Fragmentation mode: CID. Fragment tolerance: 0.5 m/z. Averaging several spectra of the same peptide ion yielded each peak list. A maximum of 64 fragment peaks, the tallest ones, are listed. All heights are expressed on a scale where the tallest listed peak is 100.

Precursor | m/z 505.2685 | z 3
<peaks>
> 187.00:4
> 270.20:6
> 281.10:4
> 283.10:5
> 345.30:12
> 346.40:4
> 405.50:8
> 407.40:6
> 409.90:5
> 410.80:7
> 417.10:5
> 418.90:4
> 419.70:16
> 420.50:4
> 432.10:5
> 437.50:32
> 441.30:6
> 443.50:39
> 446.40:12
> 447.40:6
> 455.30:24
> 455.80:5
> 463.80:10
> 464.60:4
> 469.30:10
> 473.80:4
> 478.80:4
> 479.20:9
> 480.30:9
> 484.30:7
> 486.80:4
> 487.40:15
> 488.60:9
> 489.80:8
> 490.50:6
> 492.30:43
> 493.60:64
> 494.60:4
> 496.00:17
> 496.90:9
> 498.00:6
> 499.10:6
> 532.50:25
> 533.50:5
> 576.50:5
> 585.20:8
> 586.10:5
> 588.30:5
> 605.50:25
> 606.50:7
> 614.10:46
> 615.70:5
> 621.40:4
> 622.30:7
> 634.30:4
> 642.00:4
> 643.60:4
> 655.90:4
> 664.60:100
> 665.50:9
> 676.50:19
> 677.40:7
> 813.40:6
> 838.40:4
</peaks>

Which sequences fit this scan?
GETYHLHALFLGR
Conf.: very high
Also possible: none close

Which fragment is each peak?
y11++ = 664.60 | y10++ = 614.10 | y4 = 492.30 | y11+++ = 443.50 | y5 = 605.50 | y9++ = 532.50 | b8++ = 455.30 | y6 = 676.50 | b7++ = 419.70 | y3 = 345.30 | b8-H2O++ = 446.40 | y8++ = 463.80 | b10++ = 585.20 | y6 isotope = 677.40 | y5 isotope = 606.50 | y7 = 813.40 | b3-H2O = 270.20 | y7++ = 407.40 | b5 = 588.30 | b7 = 838.40 | b11++ = 642.00 | b2 = 187.00

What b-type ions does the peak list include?
b2, b5, b7, b8, b10 and b11.

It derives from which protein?
BTB/POZ domain-containing protein 2 (btb2, O74778), residues 45 to 57.